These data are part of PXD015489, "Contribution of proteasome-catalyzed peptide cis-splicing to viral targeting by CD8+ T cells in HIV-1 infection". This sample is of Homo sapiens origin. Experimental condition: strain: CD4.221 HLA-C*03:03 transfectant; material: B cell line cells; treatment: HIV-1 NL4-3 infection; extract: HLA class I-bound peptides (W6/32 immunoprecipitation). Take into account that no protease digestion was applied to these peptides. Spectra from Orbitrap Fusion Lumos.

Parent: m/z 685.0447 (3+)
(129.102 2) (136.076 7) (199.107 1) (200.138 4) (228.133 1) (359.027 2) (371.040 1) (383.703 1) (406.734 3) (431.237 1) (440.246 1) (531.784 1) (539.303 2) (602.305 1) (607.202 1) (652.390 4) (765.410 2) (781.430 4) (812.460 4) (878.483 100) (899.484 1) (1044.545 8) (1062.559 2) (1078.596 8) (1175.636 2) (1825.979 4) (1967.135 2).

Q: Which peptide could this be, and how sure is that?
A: NLKTLNQYSIPEINHRL
Confidence: 0.99
Competing matches: none in contention

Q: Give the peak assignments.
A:
y7+: 878.483
y9+: 1078.596
b9-H2O+: 1044.545
immonium Y: 136.076
b7+: 812.460
y5+: 652.390
y15+: 1825.979
y6+: 781.430
a2+: 200.138
b7++: 406.734
b9+: 1062.559
b10+: 1175.636
y4+: 539.303
b4-NH3+: 440.246
b2+: 228.133
b9++: 531.784

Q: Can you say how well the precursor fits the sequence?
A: By calculation the m/z is 685.0445, which means an error of +0.3 ppm.

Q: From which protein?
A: Carbohydrate sulfotransferase 11 (CHST11, Q9NPF2), residues 160 to 176.

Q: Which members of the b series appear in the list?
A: b2, b7, b9 and b10.

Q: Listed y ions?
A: y4, y5, y6, y7, y9 and y15.